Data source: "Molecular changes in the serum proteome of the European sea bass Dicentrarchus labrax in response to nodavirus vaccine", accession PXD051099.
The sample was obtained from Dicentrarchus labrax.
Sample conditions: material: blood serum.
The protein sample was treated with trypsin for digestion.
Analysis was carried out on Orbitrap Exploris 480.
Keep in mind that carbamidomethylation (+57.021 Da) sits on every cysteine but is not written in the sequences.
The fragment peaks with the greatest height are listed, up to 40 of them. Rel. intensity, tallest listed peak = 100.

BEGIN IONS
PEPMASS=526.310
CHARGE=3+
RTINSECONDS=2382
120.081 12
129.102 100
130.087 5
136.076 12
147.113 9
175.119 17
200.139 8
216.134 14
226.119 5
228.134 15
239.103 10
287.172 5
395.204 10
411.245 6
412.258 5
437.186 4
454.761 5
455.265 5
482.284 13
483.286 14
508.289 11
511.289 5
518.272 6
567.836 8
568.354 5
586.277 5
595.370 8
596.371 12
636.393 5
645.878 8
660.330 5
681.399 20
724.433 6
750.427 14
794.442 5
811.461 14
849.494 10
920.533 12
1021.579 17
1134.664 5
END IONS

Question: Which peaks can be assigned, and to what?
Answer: y1 +R = 175.119 | y3 +YG = 395.204 | y4 +L = 508.289 | y6 +NK = 750.427 | y7 +V = 849.494 | y8 +A = 920.533 | y9 +T = 1021.579 | y9²⁺ = 511.289 | y10 +L = 1134.664 | y10²⁺ = 567.836 | y12²⁺ +GV = 645.878 | y13²⁺ +A = 681.399 | b2 +SK = 216.134 | b3 +A = 287.172 | internal-AGV = 228.134 | imm. Y = 136.076

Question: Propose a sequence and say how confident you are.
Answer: {"SKAGVLTAVNKLYGR": "99%"}